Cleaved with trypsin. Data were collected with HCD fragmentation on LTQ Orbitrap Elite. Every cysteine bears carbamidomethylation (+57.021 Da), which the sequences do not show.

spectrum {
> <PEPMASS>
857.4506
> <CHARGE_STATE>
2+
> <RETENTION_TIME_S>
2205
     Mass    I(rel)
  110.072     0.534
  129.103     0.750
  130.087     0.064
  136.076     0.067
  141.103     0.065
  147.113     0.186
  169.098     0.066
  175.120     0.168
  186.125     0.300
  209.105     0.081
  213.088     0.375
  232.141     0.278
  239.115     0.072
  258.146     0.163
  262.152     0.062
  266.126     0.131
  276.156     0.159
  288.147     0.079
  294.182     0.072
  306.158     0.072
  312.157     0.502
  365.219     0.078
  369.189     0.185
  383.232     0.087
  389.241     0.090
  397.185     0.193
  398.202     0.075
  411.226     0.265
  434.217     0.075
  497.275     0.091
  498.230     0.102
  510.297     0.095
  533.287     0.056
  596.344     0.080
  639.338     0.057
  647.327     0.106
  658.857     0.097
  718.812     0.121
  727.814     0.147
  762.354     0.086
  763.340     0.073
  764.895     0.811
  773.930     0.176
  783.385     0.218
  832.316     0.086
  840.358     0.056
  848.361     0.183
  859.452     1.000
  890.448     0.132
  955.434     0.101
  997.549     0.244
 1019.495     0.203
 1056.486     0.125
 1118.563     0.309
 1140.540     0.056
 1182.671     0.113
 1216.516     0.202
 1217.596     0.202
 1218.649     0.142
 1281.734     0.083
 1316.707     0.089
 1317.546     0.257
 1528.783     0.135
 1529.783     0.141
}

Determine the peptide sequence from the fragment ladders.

In neutral form, the 2+ precursor at m/z 857.4506 has a mass of 1712.887 Da.

The y series goes from the C-terminus, and its starting value is water plus a proton (19.018):
y1 147.113: +128.095 = K
y2 276.156: +129.043 = E
y3 389.241: +113.085 = L/I
y5 647.327: +258.086 = a mass that would fit E + E
y6 762.354: +115.027 = D
y7 890.448: +128.094 = K
y8 1019.495: +129.047 = E
y9 1118.563: +99.068 = V
y11 1316.707: +198.144 = a mass that would fit V + V
y13 1528.783: +212.076 = a gap that fits D + P (order open)
Intact peptide (MH+) less the final y ion: 185.11 = a gap that fits G + K (order open)

b series from the N-terminal end, starting value H+ (1.007):
b2 186.125: +185.118 = a gap that fits G + K (order open)
b4 398.202: +212.077 = a gap that fits D + P (order open)
b5 497.275: +99.073 = V
b6 596.344: +99.069 = V

From these steps alone: <185.118><212.077>VVVEKD<258.086>LEK. L is written for L/I.

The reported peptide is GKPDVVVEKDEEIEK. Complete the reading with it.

185.118 Da is GK, whose residues add up to 185.116.
212.077 Da is PD, whose residues add up to 212.080.
258.086 Da is EE, whose residues add up to 258.085.
Peptide mass: 1712.883 Da (calculated).

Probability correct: 99%
Ion assignments:
129.10: y1-H2O
130.09: y1-NH3
147.11: y1
169.10: b2-NH3
186.13: b2
258.15: y2-H2O
276.16: y2
312.16: internal PDV
389.24: y3
398.20: b4
411.23: internal PDVV
497.28: b5
510.30: internal PDVVV
596.34: b6
639.34: internal PDVVVE
647.33: y5
658.86: y11++
762.35: y6
764.90: y13++
890.45: y7
1019.50: y8
1118.56: y9
1316.71: y11
1528.78: y13
1529.78: y13 isotope